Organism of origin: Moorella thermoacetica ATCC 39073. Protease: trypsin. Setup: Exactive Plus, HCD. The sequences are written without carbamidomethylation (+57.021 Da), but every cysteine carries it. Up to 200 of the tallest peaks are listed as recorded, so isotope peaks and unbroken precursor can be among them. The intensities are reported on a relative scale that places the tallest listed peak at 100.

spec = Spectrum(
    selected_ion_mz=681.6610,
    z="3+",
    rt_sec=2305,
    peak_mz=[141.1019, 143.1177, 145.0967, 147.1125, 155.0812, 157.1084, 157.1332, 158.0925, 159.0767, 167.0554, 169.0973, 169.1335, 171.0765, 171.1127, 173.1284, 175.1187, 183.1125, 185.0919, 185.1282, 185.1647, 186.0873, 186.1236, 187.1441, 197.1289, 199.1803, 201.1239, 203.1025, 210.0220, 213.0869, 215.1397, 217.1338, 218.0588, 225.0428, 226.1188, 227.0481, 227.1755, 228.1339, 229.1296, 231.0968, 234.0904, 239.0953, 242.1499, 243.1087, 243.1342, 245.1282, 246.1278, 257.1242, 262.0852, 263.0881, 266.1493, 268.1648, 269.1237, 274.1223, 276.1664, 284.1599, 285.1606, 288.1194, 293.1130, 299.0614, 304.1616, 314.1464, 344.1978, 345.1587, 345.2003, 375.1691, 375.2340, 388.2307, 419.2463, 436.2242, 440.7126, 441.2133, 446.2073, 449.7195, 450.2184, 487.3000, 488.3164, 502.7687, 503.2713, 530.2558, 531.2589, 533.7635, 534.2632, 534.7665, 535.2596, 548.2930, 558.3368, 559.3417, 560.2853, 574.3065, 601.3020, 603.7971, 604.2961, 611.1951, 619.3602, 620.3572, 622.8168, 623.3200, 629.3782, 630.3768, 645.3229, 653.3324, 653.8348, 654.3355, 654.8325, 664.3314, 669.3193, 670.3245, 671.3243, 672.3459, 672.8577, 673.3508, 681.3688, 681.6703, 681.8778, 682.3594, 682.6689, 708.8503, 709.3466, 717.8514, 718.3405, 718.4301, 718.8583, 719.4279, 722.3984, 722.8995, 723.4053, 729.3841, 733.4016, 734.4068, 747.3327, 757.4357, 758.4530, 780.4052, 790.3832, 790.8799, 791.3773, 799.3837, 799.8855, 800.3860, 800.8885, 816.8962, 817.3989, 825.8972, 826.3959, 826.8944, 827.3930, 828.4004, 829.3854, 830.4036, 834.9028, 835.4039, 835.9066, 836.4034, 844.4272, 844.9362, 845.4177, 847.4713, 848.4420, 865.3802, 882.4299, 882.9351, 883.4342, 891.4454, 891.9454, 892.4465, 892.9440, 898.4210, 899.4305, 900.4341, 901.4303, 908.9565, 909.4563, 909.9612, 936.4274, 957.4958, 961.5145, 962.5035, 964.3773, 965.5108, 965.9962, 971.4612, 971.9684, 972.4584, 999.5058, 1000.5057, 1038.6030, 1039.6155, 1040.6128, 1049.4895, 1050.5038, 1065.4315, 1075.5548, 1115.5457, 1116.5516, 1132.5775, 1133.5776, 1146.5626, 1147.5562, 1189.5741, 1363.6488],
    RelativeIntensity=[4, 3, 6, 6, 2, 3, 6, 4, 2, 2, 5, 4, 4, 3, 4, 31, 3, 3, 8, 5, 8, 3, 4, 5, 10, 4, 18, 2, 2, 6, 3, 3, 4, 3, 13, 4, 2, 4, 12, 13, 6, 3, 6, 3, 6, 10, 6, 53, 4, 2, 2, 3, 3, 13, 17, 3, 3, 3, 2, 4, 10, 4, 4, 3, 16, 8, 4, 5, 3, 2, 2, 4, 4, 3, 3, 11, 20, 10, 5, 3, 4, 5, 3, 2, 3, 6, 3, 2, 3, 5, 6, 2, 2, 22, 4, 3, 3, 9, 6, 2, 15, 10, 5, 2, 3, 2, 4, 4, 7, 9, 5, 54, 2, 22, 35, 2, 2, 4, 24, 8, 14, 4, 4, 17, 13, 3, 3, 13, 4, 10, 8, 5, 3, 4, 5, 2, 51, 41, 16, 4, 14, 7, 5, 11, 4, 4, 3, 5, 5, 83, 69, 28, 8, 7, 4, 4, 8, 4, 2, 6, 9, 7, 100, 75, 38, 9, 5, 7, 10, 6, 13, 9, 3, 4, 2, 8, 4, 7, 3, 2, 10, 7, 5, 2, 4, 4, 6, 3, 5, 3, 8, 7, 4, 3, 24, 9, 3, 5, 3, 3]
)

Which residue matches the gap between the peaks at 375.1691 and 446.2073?
Subtraction gives 71.0382, which matches the residue mass of alanine (A) (71.0371).

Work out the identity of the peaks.
y(1) (175.12), y(3) (419.25), y(6) (733.40), y(8) 2+ (502.77), y(9) 2+ (560.29), y(10) 2+ (603.80), y(11) 2+ (653.33), y(12) 2+ (717.85), y(13) 2+ (799.38), y(14) 2+ (834.90), y(15) 2+ (891.45), y(16) 2+ (971.46), b(2) (262.09), b(3) (375.17), b(4) (446.21), y(1)-H2O (157.11), y(1)-NH3 (158.09), y(12)-H2O 2+ (708.85), y(12)-NH3 2+ (709.35), y(13)-H2O 2+ (790.38), y(14)-H2O 2+ (825.90), y(14)-NH3 2+ (826.40), y(15)-NH3 2+ (882.94), a(2) (234.09), internal LA-CO (157.13), internal LA (185.13), internal GK (186.12), internal EI-CO (215.14), internal EI (243.13), internal CL-CO (246.13), internal CL (274.12), internal YE (293.11), internal CLA (345.16), b(2) iso1 (263.09), y(8) 2+ iso1 (503.27), y(10) 2+ iso1 (604.30), y(11) 2+ iso1 (653.83), y(11) 2+ iso2 (654.34), y(11) 2+ iso3 (654.83), y(6) iso1 (734.41), y(13)-H2O 2+ iso1 (790.88), y(13)-H2O 2+ iso2 (791.38), y(13) 2+ iso1 (799.89), y(13) 2+ iso2 (800.39), y(13) 2+ iso3 (800.89), y(14)-NH3 2+ iso1 (826.89), y(14)-NH3 2+ iso2 (827.39), y(14) 2+ iso1 (835.40), y(14) 2+ iso2 (835.91), y(14) 2+ iso3 (836.40), y(15)-NH3 2+ iso1 (883.43), y(15) 2+ iso1 (891.95), y(15) 2+ iso2 (892.45), y(15) 2+ iso3 (892.94), y(16) 2+ iso1 (971.97)

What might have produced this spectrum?
TCLAYEVSDRDGKEIMR (almost certain)

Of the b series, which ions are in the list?
b2, b3 and b4.